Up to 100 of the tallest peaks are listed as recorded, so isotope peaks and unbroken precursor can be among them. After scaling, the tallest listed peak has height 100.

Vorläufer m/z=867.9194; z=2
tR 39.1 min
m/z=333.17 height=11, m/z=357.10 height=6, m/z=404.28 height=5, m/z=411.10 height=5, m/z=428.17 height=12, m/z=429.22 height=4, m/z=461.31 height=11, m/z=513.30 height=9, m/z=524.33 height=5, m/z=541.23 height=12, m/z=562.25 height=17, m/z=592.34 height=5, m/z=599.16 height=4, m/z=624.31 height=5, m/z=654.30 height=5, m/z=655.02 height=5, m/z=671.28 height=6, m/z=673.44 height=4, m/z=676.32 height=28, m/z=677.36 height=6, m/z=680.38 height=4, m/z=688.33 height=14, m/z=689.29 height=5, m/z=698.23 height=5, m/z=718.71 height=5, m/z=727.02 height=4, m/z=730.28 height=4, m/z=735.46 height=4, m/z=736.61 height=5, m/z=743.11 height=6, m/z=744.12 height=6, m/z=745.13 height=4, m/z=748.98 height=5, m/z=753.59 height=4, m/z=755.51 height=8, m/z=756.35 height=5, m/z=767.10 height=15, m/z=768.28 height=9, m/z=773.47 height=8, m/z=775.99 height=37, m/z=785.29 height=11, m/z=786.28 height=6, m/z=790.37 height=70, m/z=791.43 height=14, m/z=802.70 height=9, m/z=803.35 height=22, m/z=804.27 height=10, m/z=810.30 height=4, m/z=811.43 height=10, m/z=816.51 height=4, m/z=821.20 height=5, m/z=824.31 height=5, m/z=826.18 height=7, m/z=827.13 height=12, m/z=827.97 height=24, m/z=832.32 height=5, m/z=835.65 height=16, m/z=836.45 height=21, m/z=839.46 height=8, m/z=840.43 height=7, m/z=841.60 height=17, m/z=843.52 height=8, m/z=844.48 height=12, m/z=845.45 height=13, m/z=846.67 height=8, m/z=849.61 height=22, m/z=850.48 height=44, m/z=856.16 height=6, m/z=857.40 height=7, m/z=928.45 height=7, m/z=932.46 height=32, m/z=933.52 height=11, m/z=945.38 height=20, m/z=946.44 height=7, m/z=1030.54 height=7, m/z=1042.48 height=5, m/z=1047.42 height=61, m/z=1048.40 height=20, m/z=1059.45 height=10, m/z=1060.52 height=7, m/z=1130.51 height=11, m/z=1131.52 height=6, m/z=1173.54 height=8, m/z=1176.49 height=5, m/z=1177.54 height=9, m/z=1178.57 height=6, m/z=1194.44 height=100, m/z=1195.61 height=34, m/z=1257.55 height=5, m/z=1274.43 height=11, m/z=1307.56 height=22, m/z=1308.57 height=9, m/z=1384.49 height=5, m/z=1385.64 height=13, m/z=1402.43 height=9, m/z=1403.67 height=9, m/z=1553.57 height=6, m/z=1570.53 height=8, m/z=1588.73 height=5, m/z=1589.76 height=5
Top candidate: LANEIM[Oxidation]DAANNTGSAVK, confident, 99%
Elemental formula: C70H119N21O28S
Theoretical neutral mass: 1733.8254 Da
Precursor mass error: -0.7 ppm
Explained intensity: 60%
Matched peaks:
404.28	y4
461.31	y5
562.25	y6
676.32	y7
790.37	y8
932.46	y10
1047.42	y11
1194.44	y12
1307.56	y13
654.30	y13^2
775.99	y15^2
811.43	y16^2
428.17	b4
541.23	b5
688.33	b6
803.35	b7
945.38	b9
1059.45	b10
1173.54	b11
1274.43	b12
1588.73	b16
1176.49	y12-H2O
1177.54	y12-NH3
411.10	b4-NH3
671.28	b6-NH3
785.29	b7-H2O
857.40	b8-NH3
928.45	b9-NH3
1042.48	b10-NH3
1257.55	b12-NH3
513.30	a5
429.22	b4 M+1
677.36	y7 M+1
689.29	b6 M+1
791.43	y8 M+1
804.27	b7 M+1
933.52	y10 M+1
946.44	b9 M+1
1048.40	y11 M+1
1060.52	b10 M+1
1178.57	y12-NH3 M+1
1195.61	y12 M+1
1308.57	y13 M+1
1589.76	b16 M+1

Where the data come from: Enzyme: trypsin. Mass spectrometer: LTQ Orbitrap Velos. Fragmentation method: CID. Fragment masses are of low resolution, good to about 0.5 m/z.